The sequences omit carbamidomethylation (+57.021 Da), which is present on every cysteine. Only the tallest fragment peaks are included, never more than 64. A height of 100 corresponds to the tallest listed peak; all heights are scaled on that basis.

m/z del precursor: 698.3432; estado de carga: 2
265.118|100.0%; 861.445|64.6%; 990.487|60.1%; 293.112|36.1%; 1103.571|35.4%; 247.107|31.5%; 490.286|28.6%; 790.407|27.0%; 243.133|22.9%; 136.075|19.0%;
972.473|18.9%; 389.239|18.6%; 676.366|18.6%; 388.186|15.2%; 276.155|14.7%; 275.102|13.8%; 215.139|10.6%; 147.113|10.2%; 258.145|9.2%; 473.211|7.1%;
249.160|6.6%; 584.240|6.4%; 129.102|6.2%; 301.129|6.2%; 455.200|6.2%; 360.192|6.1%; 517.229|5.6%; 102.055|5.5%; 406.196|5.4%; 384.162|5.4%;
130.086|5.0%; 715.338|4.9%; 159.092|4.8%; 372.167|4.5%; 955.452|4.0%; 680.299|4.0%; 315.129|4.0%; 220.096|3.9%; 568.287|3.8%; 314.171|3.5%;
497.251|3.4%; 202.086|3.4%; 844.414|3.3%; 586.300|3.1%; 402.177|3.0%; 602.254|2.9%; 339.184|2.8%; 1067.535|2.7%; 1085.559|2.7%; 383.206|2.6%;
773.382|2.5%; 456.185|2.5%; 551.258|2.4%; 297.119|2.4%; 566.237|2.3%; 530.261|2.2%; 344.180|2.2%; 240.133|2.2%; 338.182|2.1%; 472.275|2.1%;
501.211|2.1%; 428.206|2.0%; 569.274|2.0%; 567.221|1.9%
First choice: EYLEANWTLEK
Estimated confidence: confident
Modified residues: none; Calculated mass: 1394.6718 Da; Precursor mass error: +0.0 ppm; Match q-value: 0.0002; Order not shown by the fragments: E1-Y2
Peak identities: 102.055 = a_1; 129.102 = y_1-H2O; 130.086 = y_1-NH3; 136.075 = immonium Y; 147.113 = y_1; 159.092 = immonium W; 215.139 = internal-TL; 243.133 = internal-LE; 258.145 = y_2-H2O; 265.118 = a_2; 275.102 = b_2-H2O; 276.155 = y_2; 293.112 = b_2; 297.119 = internal-EAN-H2O; 301.129 = internal-NW; 314.171 = internal-LEA; 315.129 = internal-EAN; 344.180 = internal-TLE; 372.167 = internal-ANW; 388.186 = b_3-H2O; 389.239 = y_3; 402.177 = internal-NWT; 406.196 = b_3; 472.275 = y_4-H2O; 473.211 = internal-ANWT; 490.286 = y_4; 501.211 = internal-EANW; 517.229 = b_4-H2O; 530.261 = internal-WTLE; 676.366 = y_5; 773.382 = y_6-NH3; 790.407 = y_6; 844.414 = y_7-NH3; 861.445 = y_7; 972.473 = y_8-H2O; 990.487 = y_8; 1085.559 = y_9-H2O; 1103.571 = y_9

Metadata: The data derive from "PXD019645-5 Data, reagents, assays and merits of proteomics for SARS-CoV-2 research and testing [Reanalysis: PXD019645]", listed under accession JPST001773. Digested with trypsin. Mass spectrometer: Orbitrap Fusion Lumos.